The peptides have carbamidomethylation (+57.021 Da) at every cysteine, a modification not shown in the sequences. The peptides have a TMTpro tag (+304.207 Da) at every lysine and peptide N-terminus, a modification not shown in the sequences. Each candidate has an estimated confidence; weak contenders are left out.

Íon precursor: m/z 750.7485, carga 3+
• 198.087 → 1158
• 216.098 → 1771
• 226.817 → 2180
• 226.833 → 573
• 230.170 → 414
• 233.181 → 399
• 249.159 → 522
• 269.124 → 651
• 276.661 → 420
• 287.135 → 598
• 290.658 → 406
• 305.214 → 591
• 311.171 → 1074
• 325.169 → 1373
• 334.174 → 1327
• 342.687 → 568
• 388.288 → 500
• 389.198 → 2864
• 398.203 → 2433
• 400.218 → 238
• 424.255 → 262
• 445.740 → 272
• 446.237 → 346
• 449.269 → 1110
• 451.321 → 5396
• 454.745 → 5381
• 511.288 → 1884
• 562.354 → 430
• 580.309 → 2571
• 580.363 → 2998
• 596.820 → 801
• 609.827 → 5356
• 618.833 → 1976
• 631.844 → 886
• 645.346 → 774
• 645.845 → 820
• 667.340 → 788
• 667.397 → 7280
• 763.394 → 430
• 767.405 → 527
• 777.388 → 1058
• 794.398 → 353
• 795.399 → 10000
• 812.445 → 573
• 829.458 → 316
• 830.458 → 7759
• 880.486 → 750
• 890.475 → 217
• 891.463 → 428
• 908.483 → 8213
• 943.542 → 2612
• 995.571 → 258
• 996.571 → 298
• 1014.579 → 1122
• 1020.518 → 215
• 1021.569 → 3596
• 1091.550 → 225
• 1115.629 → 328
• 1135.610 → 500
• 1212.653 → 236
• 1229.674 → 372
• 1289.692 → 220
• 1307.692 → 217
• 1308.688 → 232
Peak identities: 451.321 is y1 | 580.363 is y2 | 667.397 is y3 | 830.458 is y4 | 943.542 is y5 | 1014.579 is y6 | 1115.629 is y7 | 1229.674 is y8 | 449.269 is b2 | 580.309 is b3 | 667.340 is b4 | 795.399 is b5 | 908.483 is b6 | 1021.569 is b7 | 1135.610 is b8 | 1307.692 is b10 | 562.354 is y2-H2O | 812.445 is y4-H2O | 996.571 is y6-H2O | 1212.653 is y8-NH3 | 777.388 is b5-H2O | 890.475 is b6-H2O | 891.463 is b6-NH3 | 1289.692 is b10-H2O | 767.405 is a5 | 880.486 is a6 | 198.087 is internal-SQ-H2O | 216.098 is internal-SQ | 269.124 is internal-NTA-H2O | 287.135 is internal-NTA | 400.218 is internal-INTA | 305.214 is intact tag | 1308.688 is b10 iso1
Candidate sequences: {"GSMSQLINTAIYSEK": 0.99}
Molecular formula: C86[13C]14H166N20[15N]4O31S | Calculated mass: 2249.2223 Da | Mass error: +0.6 ppm | Explained intensity: 65% | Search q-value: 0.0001 | From protein: NAD kinase (nadK, Q6MII5) | Protein's organism: Bdellovibrio bacteriovorus | Measured neutral mass: 2249.224 Da | Residues the ladder does not order: G1-S2

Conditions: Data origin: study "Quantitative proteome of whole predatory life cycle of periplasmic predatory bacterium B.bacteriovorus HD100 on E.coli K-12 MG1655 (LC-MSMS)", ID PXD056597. Source species: Bdellovibrio bacteriovorus HD100. Sample conditions: strain: HD100 and K-12 MG1655; material: cell pellet; genotype: wild type; medium: Ca/HEPES buffer. The peptides result from digestion with trypsin. Analysis was carried out on Orbitrap Fusion Lumos.